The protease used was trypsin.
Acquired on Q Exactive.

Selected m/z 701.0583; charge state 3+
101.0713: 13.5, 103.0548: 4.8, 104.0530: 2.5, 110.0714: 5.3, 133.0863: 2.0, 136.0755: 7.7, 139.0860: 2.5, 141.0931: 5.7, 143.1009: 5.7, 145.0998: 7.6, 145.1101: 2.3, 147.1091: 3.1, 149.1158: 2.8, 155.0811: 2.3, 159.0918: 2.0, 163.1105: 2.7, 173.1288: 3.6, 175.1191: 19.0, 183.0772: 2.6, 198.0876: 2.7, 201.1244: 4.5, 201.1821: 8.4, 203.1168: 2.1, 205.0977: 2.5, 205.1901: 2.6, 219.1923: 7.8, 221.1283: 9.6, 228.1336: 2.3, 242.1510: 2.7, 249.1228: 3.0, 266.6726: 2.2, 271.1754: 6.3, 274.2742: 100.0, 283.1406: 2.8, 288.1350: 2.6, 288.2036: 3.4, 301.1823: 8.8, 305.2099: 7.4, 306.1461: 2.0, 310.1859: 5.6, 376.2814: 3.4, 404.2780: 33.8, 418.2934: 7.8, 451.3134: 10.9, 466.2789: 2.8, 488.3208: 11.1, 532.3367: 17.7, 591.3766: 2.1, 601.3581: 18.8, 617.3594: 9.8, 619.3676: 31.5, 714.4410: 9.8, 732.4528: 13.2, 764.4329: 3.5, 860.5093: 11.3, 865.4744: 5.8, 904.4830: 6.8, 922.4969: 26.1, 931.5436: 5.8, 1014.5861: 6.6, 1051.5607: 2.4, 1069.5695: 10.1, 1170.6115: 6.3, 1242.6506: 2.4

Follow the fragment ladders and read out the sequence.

Neutral precursor mass: 2100.153 Da, from m/z 701.0583 at charge 3+.

y series, C-terminal residue first, counted from water plus a proton (19.018):
y1 175.1191: +156.1013 = R
y2 288.2036: +113.0845 = L/I
y4 488.3208: +200.1172 = tentatively L/I + S, or T + V, order unknown
y5 617.3594: +129.0386 = E
y6 764.4329: +147.0735 = F
y7 865.4744: +101.0415 = T
y8 922.4969: +57.0225 = G
y9 1069.5695: +147.0726 = F
y10 1170.6115: +101.0420 = T
Final y -> MH+: 930.55 = a gap, not read here

b ions in order from the N-terminus, measured from a proton (1.007):
b1 404.2780: +403.2707 = V with the terminal +304.21
b2 532.3367: +128.0587 = Q
b3 619.3676: +87.0309 = S
b4 732.4528: +113.0852 = L/I
b5 860.5093: +128.0565 = Q
b6 931.5436: +71.0343 = A

Combined: [iTRAQ8plex]-VQSLQATFGTFE[gap 200.1172]LR. These steps give only the mass of each gap. Leu and Ile weigh the same, so both are written L.

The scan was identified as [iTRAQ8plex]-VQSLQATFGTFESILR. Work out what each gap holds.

The gap of 200.1172 is SI, calculated 200.116.
The whole peptide comes to 2100.152 Da, against 2100.153 measured.

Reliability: 99%
Peak identities:
* 101.0713 = imm Q
* 173.1288 = SL-CO internal
* 175.1191 = y1+
* 201.1244 = SL internal
* 205.0977 = FG internal
* 221.1283 = TF-CO internal
* 242.1510 = LQ internal
* 249.1228 = TF internal
* 271.1754 = y2-NH3+
* 288.1350 = TFG-H2O internal
* 288.2036 = y2+
* 305.2099 = tag ion
* 306.1461 = TFG internal
* 376.2814 = a1+
* 404.2780 = b1+
* 488.3208 = y4+
* 532.3367 = b2+
* 591.3766 = a3+
* 601.3581 = b3-H2O+
* 617.3594 = y5+
* 619.3676 = b3+
* 714.4410 = b4-H2O+
* 732.4528 = b4+
* 764.4329 = y6+
* 860.5093 = b5+
* 865.4744 = y7+
* 904.4830 = y8-H2O+
* 922.4969 = y8+
* 931.5436 = b6+
* 1014.5861 = b7-H2O+
* 1051.5607 = y9-H2O+
* 1069.5695 = y9+
* 1170.6115 = y10+